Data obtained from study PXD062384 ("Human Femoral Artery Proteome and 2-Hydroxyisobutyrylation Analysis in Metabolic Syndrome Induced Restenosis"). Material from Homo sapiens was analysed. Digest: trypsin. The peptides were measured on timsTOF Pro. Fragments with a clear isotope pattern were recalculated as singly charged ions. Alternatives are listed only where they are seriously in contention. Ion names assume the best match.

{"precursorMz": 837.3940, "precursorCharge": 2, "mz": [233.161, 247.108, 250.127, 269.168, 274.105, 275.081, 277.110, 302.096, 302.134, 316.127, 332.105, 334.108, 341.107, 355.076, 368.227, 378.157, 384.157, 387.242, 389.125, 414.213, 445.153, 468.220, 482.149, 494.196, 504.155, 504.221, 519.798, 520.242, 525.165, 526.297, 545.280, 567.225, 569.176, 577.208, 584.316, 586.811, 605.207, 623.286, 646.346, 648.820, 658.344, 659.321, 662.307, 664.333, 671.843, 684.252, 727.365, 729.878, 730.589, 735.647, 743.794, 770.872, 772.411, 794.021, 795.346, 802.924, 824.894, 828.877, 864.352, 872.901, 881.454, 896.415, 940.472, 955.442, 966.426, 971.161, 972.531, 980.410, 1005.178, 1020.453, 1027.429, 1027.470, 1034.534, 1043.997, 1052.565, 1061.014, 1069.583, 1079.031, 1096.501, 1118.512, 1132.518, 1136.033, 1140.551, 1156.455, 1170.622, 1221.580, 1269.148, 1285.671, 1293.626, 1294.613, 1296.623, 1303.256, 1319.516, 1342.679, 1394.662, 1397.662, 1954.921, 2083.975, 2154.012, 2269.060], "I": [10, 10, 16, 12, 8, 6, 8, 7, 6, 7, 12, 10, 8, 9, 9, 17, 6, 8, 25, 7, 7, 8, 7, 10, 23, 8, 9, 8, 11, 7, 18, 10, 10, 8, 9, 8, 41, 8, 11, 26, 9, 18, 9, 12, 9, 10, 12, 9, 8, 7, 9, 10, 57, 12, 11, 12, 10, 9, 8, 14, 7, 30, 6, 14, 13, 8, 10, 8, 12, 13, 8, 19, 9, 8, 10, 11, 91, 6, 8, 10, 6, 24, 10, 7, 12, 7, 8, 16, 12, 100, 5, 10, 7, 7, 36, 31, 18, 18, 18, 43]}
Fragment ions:
545.28,y4+
659.32,y5+ +N
772.41,y6+ +I
972.53,y8+ +SL
1069.58,y9+ +P
1170.62,y10+ +T
1285.67,y11+ +D
1342.68,y12+ +G
671.84,y12++
332.11,b3+ +DSE
389.13,b4+ +G
504.16,b5+ +D
605.21,b6+ +T
1052.57,y9-NH3+
526.30,y9-H2O++
727.37,y13-H2O++
770.87,y14-H2O++
684.25,b7-H2O+
577.21,a6+
828.88,prec-NH3++
274.11,int. SEG
302.10,int. EGD
414.21,int. INW
Match: DSEGDTPSLINWPSR
Assignment confidence: 0.99
Lower-ranked matches: none
Modified residues: none
Chemical formula: C71H108N20O27
Calculated monoisotopic mass: 1672.7693 Da
Explained intensity: 31%
Bond coverage: 8 of 14
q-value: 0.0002
Protein's organism: Homo sapiens
Measured neutral mass: 1672.773 Da